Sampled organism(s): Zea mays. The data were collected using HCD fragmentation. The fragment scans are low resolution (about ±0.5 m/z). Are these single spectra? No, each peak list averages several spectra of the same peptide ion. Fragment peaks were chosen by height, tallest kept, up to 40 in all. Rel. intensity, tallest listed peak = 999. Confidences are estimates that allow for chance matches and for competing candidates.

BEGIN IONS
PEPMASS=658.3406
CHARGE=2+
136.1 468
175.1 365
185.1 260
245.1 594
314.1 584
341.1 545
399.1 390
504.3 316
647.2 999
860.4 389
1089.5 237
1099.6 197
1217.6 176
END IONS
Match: VVDELLEEQGGK - possible, 60%; alternatively other - possible, 40%
Matched peaks: 314.1 is b3, 647.2 is y6, 1099.6 is y10-H2O